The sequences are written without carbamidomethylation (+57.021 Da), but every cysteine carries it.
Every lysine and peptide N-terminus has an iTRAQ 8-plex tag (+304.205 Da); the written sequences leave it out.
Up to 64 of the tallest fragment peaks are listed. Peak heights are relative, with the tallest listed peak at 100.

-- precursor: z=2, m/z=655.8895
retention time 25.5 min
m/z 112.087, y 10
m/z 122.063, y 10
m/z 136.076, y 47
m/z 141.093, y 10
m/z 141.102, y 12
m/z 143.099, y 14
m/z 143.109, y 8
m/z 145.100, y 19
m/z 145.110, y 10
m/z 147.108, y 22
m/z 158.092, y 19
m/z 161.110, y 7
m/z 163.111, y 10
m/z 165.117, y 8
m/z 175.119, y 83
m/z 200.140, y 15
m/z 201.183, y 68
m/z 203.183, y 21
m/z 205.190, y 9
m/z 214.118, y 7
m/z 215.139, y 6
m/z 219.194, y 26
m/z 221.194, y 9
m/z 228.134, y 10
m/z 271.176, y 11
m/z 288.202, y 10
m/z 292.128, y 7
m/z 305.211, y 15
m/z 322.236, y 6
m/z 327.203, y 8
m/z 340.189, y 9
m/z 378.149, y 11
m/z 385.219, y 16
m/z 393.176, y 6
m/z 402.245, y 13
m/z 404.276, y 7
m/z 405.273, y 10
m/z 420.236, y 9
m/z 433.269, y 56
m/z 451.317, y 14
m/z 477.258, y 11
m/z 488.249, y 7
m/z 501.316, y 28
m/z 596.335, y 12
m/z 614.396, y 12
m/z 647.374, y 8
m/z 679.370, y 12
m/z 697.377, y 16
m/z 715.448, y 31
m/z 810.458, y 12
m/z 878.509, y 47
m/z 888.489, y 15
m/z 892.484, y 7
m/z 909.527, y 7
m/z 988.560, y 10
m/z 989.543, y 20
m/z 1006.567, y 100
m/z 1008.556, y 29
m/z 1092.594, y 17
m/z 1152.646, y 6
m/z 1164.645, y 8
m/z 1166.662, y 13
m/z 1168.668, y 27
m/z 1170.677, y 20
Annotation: b6-NH3 1006.567; y1 175.119; b1 433.269; y7 878.509; imm Y 136.076; y6 715.448; y4 501.316; y1-NH3 158.092; b3 697.377; y3-NH3 385.219; whole tag 305.211; int. NL-CO 200.140; y3 402.245; b4 810.458; b2 596.335; y5 614.396; b3-H2O 679.370; y2-NH3 271.176; int. NL 228.134; a1 405.273; y2 288.202; imm R-NH3 112.087; int. IVN 327.203; precursor-NH3²⁺ 647.374; b5 909.527; int. VN 214.118; int. TI 215.139
Match: QYTIVNLR (confidence 0.99)
Calculated mass: 1309.7661 Da
Intensity explained: 54%
Cleavages seen: 7 of 7
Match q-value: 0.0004
Neutral mass: 1309.764 Da

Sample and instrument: This one is from Microcystis aeruginosa. Experimental condition: strain: FACHB-905; material: cells; medium: BG-11 with varied phosphorus; time: 7 days; mixed conditions: phosphorus 5.4 mg/L (2 replicates), 0.054 mg/L (3 replicates), 0 mg/L (3 replicates); fraction: SCX fraction 5. The protein sample was treated with trypsin for digestion. Precursors were fragmented using HCD; instrument: Q Exactive HF.